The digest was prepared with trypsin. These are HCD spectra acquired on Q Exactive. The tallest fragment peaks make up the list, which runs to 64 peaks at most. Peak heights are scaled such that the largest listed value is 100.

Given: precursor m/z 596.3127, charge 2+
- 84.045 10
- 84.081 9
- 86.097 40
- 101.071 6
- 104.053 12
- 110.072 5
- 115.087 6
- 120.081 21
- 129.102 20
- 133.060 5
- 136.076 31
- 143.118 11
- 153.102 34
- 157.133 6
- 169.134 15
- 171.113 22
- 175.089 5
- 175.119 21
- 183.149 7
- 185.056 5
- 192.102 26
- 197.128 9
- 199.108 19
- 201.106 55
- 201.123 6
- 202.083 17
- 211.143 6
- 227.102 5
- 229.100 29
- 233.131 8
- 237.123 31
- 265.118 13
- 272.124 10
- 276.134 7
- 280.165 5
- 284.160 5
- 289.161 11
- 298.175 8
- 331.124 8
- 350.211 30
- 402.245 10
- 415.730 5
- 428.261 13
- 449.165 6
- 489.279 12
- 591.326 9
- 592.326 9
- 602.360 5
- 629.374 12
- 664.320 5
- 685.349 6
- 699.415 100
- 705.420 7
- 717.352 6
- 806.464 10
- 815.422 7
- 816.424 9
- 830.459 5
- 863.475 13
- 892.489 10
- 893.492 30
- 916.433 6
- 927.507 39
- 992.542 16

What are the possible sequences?
YTPMPLSVQR - high, 99%

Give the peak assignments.
y1 at 175.119, y3 at 402.245, y4 at 489.279, y5 at 602.360, y6 at 699.415, y6++ at 350.211, y7 at 830.459, y7++ at 415.730, y8 at 927.507, b2 at 265.118, a2 at 237.123, int. PLS-H2O at 280.165, int. PLS at 298.175, immonium Q-NH3 at 84.045, immonium L/I at 86.097, immonium Q at 101.071, immonium M at 104.053, immonium Y at 136.076
Probably mixed in: SNEYANLLGGR (2+, m/z 597.30): b2 at 202.083, y3 at 289.161, b3 at 331.124, y6 at 629.374, y8 at 863.475